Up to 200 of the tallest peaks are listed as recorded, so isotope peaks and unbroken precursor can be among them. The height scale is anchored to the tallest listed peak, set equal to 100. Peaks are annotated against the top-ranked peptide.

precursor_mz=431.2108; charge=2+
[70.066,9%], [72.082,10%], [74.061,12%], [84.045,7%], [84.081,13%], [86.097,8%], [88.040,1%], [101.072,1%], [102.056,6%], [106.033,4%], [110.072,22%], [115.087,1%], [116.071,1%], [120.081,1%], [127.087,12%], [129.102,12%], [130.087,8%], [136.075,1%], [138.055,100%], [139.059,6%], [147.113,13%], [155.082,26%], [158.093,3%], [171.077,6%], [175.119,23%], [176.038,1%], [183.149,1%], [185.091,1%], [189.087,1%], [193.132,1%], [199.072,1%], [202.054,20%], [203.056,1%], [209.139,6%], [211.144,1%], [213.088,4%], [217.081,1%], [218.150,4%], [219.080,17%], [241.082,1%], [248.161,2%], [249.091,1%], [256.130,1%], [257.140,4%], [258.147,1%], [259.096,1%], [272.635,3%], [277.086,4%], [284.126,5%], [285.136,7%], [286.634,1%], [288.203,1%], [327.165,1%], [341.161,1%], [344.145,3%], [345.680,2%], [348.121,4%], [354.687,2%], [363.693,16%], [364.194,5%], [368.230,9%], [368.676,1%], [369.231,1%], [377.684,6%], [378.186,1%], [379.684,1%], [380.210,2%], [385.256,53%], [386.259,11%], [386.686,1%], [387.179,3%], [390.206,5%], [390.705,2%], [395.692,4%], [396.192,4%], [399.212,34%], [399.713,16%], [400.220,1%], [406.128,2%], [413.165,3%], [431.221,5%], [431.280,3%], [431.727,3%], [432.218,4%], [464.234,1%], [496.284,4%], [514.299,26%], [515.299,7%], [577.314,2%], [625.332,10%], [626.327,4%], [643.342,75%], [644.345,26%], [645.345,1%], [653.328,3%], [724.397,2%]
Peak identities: 70.066 is immonium P; 84.045 is immonium E-H2O; 86.097 is immonium L/I; 102.056 is immonium E; 155.082 is b2-CH4SO; 158.093 is y1-NH3; 175.119 is y1; 219.080 is b2; 284.126 is b3-CH4SO; 288.203 is y2; 348.121 is b3; 363.693 is y6-CH4SO^2; 364.194 is y6-CH4SO^2+i; 368.230 is y3-NH3; 369.231 is y3-NH3+i; 385.256 is y3; 386.259 is y3+i; 386.686 is y6-H2O^2; 387.179 is y6-NH3^2; 395.692 is y6^2; 396.192 is y6^2+i; 399.212 is p-CH4SO^2; 399.713 is p-CH4SO^2+i; 406.128 is internal M(ox)EE; 413.165 is b4-CH4SO; 496.284 is y4-H2O; 514.299 is y4; 515.299 is y4+i; 625.332 is y5-H2O; 643.342 is y5; 644.345 is y5+i; 645.345 is y5+2i
Ranking:
1. AM(ox)EEPLR [99%]
Elemental formula: C35H60N10O13S
Theoretical neutral mass: 860.4062 Da
Mass error: +1.0 ppm
Intensity explained: 54%
Bond coverage: 6 of 6
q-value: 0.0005
Neutral mass: 860.407 Da
Order taken from the database: none

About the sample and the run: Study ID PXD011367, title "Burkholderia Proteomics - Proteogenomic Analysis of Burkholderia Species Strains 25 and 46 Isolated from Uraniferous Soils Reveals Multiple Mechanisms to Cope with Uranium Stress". Organism: Burkholderia sp. H5.7(2011). Sample details: strain: SRS-46; genome: SAMN08567954; material: cells; treatment: untreated (no uranium); dose: 0 µM uranium; time: 1 day; medium: 4 M medium with 0.04% yeast extract. Proteolytic enzyme: trypsin. The mass spectrometer was Q Exactive.